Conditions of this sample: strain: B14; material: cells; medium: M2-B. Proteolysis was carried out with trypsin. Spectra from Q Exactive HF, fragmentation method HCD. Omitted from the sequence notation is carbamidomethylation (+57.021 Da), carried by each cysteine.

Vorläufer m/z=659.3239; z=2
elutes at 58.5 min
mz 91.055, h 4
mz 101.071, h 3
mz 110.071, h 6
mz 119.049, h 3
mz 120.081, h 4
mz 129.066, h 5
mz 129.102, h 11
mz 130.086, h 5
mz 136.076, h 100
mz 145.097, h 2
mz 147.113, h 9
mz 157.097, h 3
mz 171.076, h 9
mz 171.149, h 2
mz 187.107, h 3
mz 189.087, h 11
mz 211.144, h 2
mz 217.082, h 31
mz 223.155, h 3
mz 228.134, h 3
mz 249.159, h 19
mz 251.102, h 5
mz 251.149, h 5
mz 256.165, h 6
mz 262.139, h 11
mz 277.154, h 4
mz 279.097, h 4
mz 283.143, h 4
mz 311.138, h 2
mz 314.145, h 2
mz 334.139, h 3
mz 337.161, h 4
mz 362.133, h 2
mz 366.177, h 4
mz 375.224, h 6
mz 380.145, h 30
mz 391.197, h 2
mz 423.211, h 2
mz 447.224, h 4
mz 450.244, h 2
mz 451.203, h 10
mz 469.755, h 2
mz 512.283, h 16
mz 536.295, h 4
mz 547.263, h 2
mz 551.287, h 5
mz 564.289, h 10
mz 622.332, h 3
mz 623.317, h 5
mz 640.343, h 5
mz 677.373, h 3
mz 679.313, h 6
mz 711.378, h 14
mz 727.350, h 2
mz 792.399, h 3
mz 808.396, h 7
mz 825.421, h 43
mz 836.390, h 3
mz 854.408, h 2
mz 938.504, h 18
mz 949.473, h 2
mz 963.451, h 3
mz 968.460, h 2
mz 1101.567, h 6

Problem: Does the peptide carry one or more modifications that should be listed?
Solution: No modification to report.

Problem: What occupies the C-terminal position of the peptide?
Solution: Lysine, symbol K.

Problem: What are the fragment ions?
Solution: 101.071 Imm-Q, 110.071 Imm-H, 129.102 y1-H2O, 130.086 y1-NH3, 136.076 Imm-Y, 147.113 y1, 189.087 a2, 217.082 b2, 223.155 internal HI-CO, 228.134 internal IN, 249.159 internal YI-CO, 251.102 internal DY-CO, 251.149 internal HI, 262.139 y2, 277.154 internal YI, 279.097 internal DY, 314.145 internal NAQ, 337.161 internal AQH, 362.133 b3-H2O, 366.177 internal HID, 375.224 y3, 380.145 b3, 391.197 internal YIN, 450.244 internal AQHI, 451.203 internal NAQH, 469.755 y8 2+, 512.283 y4, 551.287 y9 2+, 622.332 y5-H2O, 623.317 y5-NH3, 640.343 y5, 711.378 y6, 808.396 y7-NH3, 825.421 y7, 938.504 y8, 1101.567 y9

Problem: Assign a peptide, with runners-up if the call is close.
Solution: TDYINAQHIDK
Confidence: almost certain

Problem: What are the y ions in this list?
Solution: y1, y2, y3, y4, y5, y6, y7, y8 and y9.

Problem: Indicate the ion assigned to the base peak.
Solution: The annotation at m/z 136.076 is Imm-Y, which stands for the immonium ion of tyrosine.

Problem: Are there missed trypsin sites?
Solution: None present.

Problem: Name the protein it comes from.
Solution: Dipeptidyl-peptidase (PBR_0035, D8DXK2), residues 135 to 145.